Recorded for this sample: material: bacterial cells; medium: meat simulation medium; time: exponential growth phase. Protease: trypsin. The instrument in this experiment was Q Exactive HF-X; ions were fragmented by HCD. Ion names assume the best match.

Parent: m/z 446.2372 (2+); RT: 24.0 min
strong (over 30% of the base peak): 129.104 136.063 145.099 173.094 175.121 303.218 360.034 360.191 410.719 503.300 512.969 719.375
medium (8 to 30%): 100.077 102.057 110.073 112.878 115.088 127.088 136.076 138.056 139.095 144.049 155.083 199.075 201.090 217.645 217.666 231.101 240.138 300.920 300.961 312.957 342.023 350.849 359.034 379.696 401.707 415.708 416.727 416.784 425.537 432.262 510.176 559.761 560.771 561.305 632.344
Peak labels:
| m/z | ion |
|---|---|
| 175.121 | y1 +R |
| 303.218 | y2 +K |
| 432.262 | y3 +E |
| 503.300 | y4 +A |
| 632.344 | y5 +E |
| 719.375 | y6 +S |
| 360.191 | y6^2 |
| 410.719 | y7^2 +T |
| 173.094 | b2 +AT |
| 401.707 | y7-H2O^2 |
| 155.083 | b2-H2O |
| 145.099 | a2 |
| 201.090 | int EA |
| 102.057 | imm E |
Proposed sequence: ATSEAEKR
P(correct): 0.99
Precursor error: +15.8 ppm
Bond coverage: 7 of 7
Measured neutral mass: 890.460 Da
Specificity: one end was not made by the enzyme
Order not shown by the fragments: none